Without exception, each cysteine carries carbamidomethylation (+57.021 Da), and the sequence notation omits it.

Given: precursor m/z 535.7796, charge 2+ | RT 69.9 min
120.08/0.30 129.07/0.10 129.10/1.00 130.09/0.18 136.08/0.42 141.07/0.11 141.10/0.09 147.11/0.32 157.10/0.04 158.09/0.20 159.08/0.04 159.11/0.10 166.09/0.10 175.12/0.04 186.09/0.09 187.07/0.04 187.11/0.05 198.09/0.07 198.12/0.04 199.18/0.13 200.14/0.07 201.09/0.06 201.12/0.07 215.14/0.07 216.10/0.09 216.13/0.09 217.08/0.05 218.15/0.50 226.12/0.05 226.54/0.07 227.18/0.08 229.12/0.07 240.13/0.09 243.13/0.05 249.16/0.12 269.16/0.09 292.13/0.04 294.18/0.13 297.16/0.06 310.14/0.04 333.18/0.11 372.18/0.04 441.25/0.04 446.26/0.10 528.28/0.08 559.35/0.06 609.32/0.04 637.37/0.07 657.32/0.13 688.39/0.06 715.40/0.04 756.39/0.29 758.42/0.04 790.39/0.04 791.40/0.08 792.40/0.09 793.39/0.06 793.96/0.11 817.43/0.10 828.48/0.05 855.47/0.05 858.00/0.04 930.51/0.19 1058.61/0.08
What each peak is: {"y1": 147.11, "y2": 294.18, "y3": 441.25, "y4": 528.28, "y5": 657.32, "y6": 756.39, "y7": 855.47, "b2": 129.07, "b3": 216.10, "y1-H2O": 129.10, "y1-NH3": 130.09, "b3-H2O": 198.09, "b4-H2O": 297.16, "F immonium": 120.08}
Leading candidate: AGSVVESFFK
Est. probability: 99%
Could also be: none in contention
Modified residues: none
Monoisotopic mass: 1069.5444 Da
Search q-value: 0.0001
Protein match: Oligoendopeptidase F (Ferpe_1520, H9UDJ5)
Protein positions: 315-324
Organism: Fervidobacterium pennivorans

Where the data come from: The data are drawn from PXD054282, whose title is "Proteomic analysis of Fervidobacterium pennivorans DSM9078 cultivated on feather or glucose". The origin of the sample is Fervidobacterium pennivorans DSM 9078. The proteins were cleaved with trypsin. Instrument for these spectra: Orbitrap Exploris 480.